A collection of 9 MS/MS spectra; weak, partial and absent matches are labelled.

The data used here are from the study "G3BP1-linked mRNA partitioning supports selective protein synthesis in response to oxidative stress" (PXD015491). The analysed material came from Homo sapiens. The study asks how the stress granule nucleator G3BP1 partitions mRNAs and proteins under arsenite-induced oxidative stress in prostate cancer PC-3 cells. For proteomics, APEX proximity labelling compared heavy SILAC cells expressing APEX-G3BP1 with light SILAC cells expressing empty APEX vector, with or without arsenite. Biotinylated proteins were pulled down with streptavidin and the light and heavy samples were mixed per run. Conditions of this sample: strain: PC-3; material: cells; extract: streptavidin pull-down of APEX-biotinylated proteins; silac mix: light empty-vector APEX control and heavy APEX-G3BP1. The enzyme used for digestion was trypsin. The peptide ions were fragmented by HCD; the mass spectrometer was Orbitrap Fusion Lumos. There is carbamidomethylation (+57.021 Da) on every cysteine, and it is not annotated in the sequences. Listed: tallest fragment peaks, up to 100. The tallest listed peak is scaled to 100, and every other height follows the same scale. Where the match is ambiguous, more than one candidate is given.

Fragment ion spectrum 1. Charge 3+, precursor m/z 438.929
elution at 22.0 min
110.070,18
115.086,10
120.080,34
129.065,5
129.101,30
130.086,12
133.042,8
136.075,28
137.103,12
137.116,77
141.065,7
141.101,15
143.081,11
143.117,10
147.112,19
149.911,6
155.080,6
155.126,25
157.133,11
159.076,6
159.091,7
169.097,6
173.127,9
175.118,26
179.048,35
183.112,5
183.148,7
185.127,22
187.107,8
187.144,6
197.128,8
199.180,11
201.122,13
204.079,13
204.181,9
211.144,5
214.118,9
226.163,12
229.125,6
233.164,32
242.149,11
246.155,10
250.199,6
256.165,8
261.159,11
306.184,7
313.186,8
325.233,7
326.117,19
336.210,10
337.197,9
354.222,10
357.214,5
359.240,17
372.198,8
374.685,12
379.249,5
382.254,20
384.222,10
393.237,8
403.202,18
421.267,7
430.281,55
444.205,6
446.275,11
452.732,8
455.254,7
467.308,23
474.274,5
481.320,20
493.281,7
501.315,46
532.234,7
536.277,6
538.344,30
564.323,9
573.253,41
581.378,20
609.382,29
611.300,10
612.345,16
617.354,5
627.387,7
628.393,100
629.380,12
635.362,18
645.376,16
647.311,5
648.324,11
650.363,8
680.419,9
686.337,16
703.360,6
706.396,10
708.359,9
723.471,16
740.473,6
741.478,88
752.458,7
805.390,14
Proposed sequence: VDK(+8.01)AAAAAAALQAK(+8.01)
Reliability: high, 90%
Explained intensity: 20% | Source protein: Large ribosomal subunit protein uL4 (RPL4, P36578) | Species: Homo sapiens
Assignments: 137.116 -> y1-H2O+ | 538.344 -> y5+ | 609.382 -> y6+ | 155.126 -> y1+ | 467.308 -> y4+ | 635.362 -> b7+ | 226.163 -> y2+ | 261.159 -> y5-NH3++ | 706.396 -> b8+ | 354.222 -> y3+ | 336.210 -> y3-H2O+ | 564.323 -> b6+ | 680.419 -> y7+ | 337.197 -> y3-NH3+ | 187.107 -> a2+ | 493.281 -> b5+ | 617.354 -> b7-H2O+ | 474.274 -> y11-NH3++

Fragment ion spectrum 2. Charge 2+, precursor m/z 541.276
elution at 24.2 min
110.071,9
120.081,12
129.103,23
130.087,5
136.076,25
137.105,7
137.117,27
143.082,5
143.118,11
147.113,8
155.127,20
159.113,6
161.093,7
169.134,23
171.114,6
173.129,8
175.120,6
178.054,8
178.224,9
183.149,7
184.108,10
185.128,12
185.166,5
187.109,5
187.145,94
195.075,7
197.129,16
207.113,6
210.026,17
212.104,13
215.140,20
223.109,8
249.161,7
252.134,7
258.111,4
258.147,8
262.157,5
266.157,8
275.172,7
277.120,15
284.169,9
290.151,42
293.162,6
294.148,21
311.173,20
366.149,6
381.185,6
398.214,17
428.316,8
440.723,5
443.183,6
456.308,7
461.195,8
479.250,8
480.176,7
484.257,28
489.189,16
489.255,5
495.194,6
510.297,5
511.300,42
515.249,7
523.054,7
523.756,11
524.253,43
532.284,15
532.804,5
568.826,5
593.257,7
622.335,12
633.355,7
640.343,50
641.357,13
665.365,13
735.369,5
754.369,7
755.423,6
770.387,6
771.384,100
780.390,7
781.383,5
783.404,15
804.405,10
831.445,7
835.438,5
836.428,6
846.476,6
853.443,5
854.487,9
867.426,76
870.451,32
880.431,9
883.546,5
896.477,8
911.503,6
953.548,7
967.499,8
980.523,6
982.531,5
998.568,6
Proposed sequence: NPVMELNEK(+8.01)
Reliability: very high, 99%
Explained intensity: 32%
Assignments: 771.384 -> y6+ | 640.343 -> y5+ | 511.300 -> y4+ | 870.451 -> y7+ | 484.257 -> y8++ | 137.117 -> y1-H2O+ | 294.148 -> b3-NH3+ | 311.173 -> b3+ | 155.127 -> y1+ | 398.214 -> y3+ | 212.104 -> b2+ | 622.335 -> y5-H2O+ | 184.108 -> a2+ | 284.169 -> y2+ | 266.157 -> y2-H2O+ | 967.499 -> y8+ | 195.075 -> b2-NH3+ | 381.185 -> y3-NH3+ | 293.162 -> b3-H2O+

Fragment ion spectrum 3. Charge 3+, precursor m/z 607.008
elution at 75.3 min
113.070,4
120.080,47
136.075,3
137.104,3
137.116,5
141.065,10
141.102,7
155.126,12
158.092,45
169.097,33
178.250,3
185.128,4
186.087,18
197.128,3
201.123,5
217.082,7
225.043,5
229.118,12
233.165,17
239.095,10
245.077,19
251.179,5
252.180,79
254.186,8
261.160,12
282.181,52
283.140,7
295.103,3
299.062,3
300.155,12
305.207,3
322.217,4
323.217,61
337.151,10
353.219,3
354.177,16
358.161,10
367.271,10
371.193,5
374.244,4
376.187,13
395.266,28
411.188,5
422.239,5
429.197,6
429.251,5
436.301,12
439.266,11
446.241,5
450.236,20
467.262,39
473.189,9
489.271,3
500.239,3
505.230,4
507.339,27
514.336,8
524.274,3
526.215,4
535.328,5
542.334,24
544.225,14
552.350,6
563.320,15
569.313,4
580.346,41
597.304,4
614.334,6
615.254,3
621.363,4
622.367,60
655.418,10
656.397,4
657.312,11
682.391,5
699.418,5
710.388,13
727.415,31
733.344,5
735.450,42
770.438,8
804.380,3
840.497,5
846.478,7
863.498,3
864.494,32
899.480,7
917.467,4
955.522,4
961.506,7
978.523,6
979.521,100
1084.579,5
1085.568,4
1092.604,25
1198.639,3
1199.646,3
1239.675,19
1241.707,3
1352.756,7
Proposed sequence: NAPAIIFIDELDAIAPK(+8.01)
Reliability: very high, 99%
Explained intensity: 83% | Source protein: Transitional endoplasmic reticulum ATPase (VCP, P55072) | Species: Homo sapiens
Assignments: 979.521 -> y9+ | 252.180 -> y2+ | 323.217 -> y3+ | 622.367 -> y6+ | 282.181 -> internal PAI | 120.080 -> immonium F | 158.092 -> a2+ | 735.450 -> y7+ | 580.346 -> b6+ | 467.262 -> b5+ | 169.097 -> internal AP | 864.494 -> y8+ | 727.415 -> b7+ | 395.266 -> internal PAII | 507.339 -> y5+ | 1092.604 -> y10+ | 542.334 -> internal PAIIF | 450.236 -> b5-NH3+ | 245.077 -> internal DE | 1239.675 -> y11+ | 186.087 -> b2+ | 233.165 -> internal IF-CO | 354.177 -> b4+ | 563.320 -> b6-NH3+ | 710.388 -> b7-NH3+ | 376.187 -> internal FID | 229.118 -> internal ID | 300.155 -> internal LDA | 155.126 -> y1+ | 436.301 -> y4+ | 261.160 -> internal IF | 439.266 -> a5+ | 358.161 -> internal IDE | 655.418 -> internal PAIIFI | 337.151 -> b4-NH3+ | 473.189 -> internal DELD | 283.140 -> b3+ | 846.478 -> y8-H2O+ | 141.102 -> internal AP-CO | 961.506 -> y9-H2O+ | 217.082 -> internal DE-CO | 1352.756 -> y12+ | 429.197 -> internal ELDA | 552.350 -> a6+ | 201.123 -> internal ID-CO | 371.193 -> internal DAIA | 699.418 -> a7+ | 137.116 -> y1-H2O+ | 840.497 -> b8+ | 505.230 -> internal FIDE | 185.128 -> internal AI | 374.244 -> internal IIF | 955.522 -> b9+ | 489.271 -> internal IFID | 353.219 -> internal APAI | 305.207 -> y3-H2O+

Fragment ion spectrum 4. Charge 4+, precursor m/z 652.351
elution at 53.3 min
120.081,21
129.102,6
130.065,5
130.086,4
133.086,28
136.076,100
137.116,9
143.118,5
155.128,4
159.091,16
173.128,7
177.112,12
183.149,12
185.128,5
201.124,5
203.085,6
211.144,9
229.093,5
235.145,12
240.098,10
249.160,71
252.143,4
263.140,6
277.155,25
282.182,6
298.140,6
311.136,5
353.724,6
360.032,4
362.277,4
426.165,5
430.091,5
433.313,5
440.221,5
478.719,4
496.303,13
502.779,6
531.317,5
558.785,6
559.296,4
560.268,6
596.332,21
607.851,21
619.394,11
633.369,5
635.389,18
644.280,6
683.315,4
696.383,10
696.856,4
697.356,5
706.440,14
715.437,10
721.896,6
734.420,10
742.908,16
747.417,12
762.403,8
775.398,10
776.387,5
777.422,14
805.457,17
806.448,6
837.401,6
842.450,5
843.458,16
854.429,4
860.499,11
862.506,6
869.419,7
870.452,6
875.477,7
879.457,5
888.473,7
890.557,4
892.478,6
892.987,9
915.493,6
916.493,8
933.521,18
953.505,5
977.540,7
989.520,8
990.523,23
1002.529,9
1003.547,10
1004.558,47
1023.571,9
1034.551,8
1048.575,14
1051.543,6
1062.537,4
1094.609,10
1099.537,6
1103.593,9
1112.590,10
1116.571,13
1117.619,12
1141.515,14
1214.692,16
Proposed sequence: YLYVDK(+8.01)NFINNPLAQADWAAK(+8.01)K(+8.01)
Reliability: very high, 99%
Explained intensity: 51% | Source protein: Myosin-9 (MYH9, P35579) | Species: Homo sapiens
Assignments: 136.076 -> immonium Y | 249.160 -> a2+ | 1004.558 -> y9+ | 277.155 -> b2+ | 607.851 -> y11++ | 120.081 -> immonium F | 933.521 -> y8+ | 805.457 -> y7+ | 159.091 -> immonium W | 843.458 -> y15-NH3++ | 1214.692 -> y11+ | 777.422 -> y20+++ | 235.145 -> internal YV-CO | 183.149 -> internal PL-CO | 619.394 -> y5+ | 734.420 -> y6+ | 137.116 -> y1-H2O+ | 211.144 -> internal PL | 892.987 -> b15-H2O++ iso1 | 916.493 -> y8-NH3+ | 1034.551 -> y18++ | 173.128 -> y3-NH3++ | 915.493 -> y8-H2O+ | 721.896 -> y13++ | 502.779 -> y9++ | 1051.543 -> b8+ | 263.140 -> internal YV | 282.182 -> internal PLA | 892.478 -> b15-H2O++ | 433.313 -> y4+ | 697.356 -> b11++ iso1 | 185.128 -> internal LA | 440.221 -> b3+ | 229.093 -> internal NN | 696.856 -> b11++ | 362.277 -> y3+ | 155.128 -> y1+ | 252.143 -> internal DK(+8.01)

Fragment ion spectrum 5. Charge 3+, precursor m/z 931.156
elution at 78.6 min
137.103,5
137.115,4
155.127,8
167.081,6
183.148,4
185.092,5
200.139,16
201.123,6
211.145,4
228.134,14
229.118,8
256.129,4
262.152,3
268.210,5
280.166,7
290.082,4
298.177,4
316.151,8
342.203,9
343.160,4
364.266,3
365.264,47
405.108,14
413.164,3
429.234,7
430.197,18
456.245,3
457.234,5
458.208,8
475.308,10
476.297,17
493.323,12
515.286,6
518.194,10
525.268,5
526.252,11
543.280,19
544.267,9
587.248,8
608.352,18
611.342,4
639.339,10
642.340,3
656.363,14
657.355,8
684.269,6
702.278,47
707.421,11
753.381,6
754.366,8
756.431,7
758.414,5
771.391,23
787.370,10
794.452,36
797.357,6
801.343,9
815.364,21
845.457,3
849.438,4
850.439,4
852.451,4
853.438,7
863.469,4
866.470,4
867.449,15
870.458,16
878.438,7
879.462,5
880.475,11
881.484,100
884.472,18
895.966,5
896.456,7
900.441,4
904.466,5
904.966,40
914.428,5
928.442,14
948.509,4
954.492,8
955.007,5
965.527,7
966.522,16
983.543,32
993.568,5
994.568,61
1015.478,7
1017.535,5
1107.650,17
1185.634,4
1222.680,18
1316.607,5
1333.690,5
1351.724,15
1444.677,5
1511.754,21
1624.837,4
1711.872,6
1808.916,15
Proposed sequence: NLSDLIDLVPSLCEDLLSSVDQPLK(+8.01)
Reliability: very high, 99%
Explained intensity: 78% | Source protein: F-actin-capping protein subunit beta (CAPZB, P47756) | Species: Homo sapiens
Assignments: 881.484 -> y8+ | 994.568 -> y9+ | 702.278 -> internal PSLCED | 365.264 -> y3+ | 904.966 -> y16++ | 794.452 -> y7+ | 983.543 -> b9+ | 771.391 -> b7+ | 1511.754 -> y13+ | 543.280 -> b5+ | 430.197 -> b4+ | 608.352 -> y5+ | 884.472 -> b8+ | 1222.680 -> y11+ | 476.297 -> y4-NH3+ | 1107.650 -> y10+ | 200.139 -> a2+ | 966.522 -> b9-NH3+ | 1808.916 -> y16+ | 1351.724 -> y12+ | 867.449 -> b8-NH3+ | 228.134 -> b2+ | 656.363 -> b6+ | 405.108 -> internal CED | 493.323 -> y4+ | 707.421 -> y6+ | 526.252 -> b5-NH3+ | 639.339 -> b6-NH3+ | 518.194 -> internal LCED | 342.203 -> internal DLI | 155.127 -> y1+ | 458.208 -> internal PSLC | 754.366 -> b7-NH3+ | 229.118 -> internal DL | 587.248 -> internal PSLCE | 954.492 -> y17++ | 316.151 -> internal LSD | 965.527 -> b9-H2O+ | 280.166 -> internal PSL-H2O | 429.234 -> internal LSDL | 896.456 -> y16-NH3++ | 201.123 -> internal LS | 1711.872 -> y15+ | 515.286 -> a5+ | 167.081 -> internal PS-H2O | 753.381 -> b7-H2O+ | 268.210 -> y2+ | 457.234 -> internal DLID | 185.092 -> internal PS | 525.268 -> b5-H2O+ | 895.966 -> y16-H2O++ | 866.470 -> b8-H2O+ | 298.177 -> internal PSL | 863.469 -> y8-H2O+ | 137.115 -> y1-H2O+ | 183.148 -> internal PL-CO | 290.082 -> internal CE | 1624.837 -> y14+ | 211.145 -> internal PL | 343.160 -> internal VDQ | 413.164 -> b4-NH3+

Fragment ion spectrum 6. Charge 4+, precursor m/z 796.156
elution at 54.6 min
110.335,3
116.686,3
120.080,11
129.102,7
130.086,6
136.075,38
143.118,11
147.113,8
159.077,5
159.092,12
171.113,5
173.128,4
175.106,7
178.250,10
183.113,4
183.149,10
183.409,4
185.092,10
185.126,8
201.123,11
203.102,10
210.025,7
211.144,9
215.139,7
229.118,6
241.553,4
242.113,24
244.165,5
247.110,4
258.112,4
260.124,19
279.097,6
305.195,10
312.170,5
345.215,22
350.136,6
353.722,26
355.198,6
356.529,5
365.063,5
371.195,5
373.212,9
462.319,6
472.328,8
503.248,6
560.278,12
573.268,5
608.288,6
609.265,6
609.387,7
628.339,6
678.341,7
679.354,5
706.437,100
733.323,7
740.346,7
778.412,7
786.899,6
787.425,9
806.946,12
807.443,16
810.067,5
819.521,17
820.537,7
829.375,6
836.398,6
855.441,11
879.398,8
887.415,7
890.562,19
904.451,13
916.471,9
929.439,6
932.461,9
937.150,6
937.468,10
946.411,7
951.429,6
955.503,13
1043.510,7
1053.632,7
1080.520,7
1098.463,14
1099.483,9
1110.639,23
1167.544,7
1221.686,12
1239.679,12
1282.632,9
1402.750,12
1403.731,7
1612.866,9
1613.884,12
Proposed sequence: not identified

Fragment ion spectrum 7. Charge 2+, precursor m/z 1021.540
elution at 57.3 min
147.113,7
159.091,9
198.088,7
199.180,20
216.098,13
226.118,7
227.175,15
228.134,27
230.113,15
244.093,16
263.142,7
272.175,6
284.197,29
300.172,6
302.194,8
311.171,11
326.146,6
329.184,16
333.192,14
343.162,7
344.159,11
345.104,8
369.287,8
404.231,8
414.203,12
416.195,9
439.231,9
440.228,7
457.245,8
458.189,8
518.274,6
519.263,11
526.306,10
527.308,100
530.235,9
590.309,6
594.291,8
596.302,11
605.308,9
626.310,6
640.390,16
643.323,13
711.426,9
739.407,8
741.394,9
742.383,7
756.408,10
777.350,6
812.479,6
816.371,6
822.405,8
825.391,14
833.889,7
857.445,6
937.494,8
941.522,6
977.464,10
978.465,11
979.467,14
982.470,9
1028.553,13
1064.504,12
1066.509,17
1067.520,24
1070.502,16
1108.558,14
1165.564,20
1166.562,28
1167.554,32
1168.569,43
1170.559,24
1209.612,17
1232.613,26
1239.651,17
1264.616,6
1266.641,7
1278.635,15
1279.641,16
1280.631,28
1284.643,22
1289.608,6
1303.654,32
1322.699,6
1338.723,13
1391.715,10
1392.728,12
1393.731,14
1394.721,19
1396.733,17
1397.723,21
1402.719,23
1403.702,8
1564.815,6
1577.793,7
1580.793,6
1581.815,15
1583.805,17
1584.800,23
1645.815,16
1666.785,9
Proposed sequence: IIGLDQVAGM(+15.99)SETALPGAFK(+8.01)
Reliability: very high, 99%
Explained intensity: 31% | Source protein: Myosin-9 (MYH9, P35579) | Species: Homo sapiens
Assignments: 527.308 -> y5+ | 1303.654 -> y13+ | 284.197 -> b3+ | 228.134 -> internal VAG | 1232.613 -> y12+ | 1402.719 -> y14+ | 199.180 -> a2+ | 1239.651 -> y13-CH4SO+ | 1645.815 -> y16+ | 640.390 -> y6+ | 1581.815 -> y16-CH4SO+ | 227.175 -> b2+ | 643.323 -> y13-H2O++ | 1338.723 -> y14-CH4SO+ | 1028.553 -> y10+ | 414.203 -> internal GLDQ | 711.426 -> y7+ | 302.194 -> y2+ | 343.162 -> internal DQV | 226.118 -> internal PGA | 941.522 -> y9+ | 812.479 -> y8+

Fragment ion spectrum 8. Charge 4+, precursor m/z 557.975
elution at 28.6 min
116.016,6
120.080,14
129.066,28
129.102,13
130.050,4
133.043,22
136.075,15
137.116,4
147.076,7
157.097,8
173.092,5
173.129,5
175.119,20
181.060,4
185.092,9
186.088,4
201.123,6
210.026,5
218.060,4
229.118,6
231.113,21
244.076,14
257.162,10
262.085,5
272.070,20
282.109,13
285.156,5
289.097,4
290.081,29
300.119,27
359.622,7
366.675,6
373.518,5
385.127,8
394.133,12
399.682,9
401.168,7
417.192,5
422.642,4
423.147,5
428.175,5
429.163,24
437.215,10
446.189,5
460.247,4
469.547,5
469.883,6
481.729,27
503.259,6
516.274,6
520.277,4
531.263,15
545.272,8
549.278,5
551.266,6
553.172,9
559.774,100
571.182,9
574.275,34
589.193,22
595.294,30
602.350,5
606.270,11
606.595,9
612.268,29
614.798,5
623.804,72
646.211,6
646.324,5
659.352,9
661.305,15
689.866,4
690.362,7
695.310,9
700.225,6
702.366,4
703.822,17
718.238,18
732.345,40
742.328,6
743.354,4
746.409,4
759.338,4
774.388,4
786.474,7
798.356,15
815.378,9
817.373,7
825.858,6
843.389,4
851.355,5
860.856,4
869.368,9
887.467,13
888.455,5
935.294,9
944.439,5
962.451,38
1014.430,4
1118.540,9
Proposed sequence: no confident match

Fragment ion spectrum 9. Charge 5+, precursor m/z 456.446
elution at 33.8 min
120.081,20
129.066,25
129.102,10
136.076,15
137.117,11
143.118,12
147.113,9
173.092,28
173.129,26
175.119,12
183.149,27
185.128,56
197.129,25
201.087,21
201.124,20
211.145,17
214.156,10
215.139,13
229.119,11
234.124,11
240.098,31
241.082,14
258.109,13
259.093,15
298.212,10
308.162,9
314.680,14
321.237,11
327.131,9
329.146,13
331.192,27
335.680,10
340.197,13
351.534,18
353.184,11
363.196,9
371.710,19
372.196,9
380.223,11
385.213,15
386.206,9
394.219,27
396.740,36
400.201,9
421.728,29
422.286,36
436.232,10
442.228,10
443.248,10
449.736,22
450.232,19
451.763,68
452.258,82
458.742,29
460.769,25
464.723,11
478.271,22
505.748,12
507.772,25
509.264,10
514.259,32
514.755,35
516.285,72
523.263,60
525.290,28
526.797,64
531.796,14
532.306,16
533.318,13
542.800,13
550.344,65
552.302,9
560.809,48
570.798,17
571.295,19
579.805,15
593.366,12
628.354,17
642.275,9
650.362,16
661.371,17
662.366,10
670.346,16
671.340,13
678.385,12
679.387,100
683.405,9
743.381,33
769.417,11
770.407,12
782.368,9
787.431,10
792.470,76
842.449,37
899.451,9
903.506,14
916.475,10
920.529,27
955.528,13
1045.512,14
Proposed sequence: QK(+8.01)HSQAVEELAEQLEQTK(+8.01)R(+10.01)
Reliability: very high, 99%
Explained intensity: 63% | Source protein: Myosin-9 (MYH9, P35579) | Species: Homo sapiens
Assignments: 679.387 -> y5+ | 452.258 -> y7-NH3++ | 792.470 -> y6+ | 516.285 -> y8-H2O++ | 451.763 -> y7-H2O++ | 550.344 -> y4+ | 523.263 -> b9++ | 185.128 -> y1+ | 560.809 -> y9++ | 422.286 -> y3+ | 396.740 -> y6++ | 514.755 -> b9-H2O++ iso1 | 514.259 -> b9-H2O++ | 240.098 -> internal EQ-H2O | 458.742 -> b8++ | 525.290 -> y8++ | 173.092 -> internal AE-CO | 920.529 -> y7+ | 394.219 -> b7++ | 331.192 -> y5-H2O++ | 460.769 -> y7++ | 449.736 -> b8-H2O++ | 201.087 -> internal AE | 201.124 -> internal VE-CO | 571.295 -> b10-NH3++ | 450.232 -> b8-NH3++ | 570.798 -> b10-H2O++ | 661.371 -> y5-H2O+ | 670.346 -> b6-H2O+ | 259.093 -> internal EE | 579.805 -> b10++ | 903.506 -> y7-NH3+ | 1045.512 -> b9+ | 241.082 -> internal EE-H2O | 671.340 -> b6-NH3+ | 258.109 -> internal EQ | 329.146 -> internal AEQ | 340.197 -> y5++ | 533.318 -> y4-NH3+ | 770.407 -> b7-NH3+ | 321.237 -> y2+ | 229.119 -> internal VE | 769.417 -> b7-H2O+ | 335.680 -> b6-H2O++ | 916.475 -> b8+ | 442.228 -> internal LAEQ | 662.366 -> y5-NH3+ | 787.431 -> b7+ | 899.451 -> b8-NH3+ | 386.206 -> internal SQAV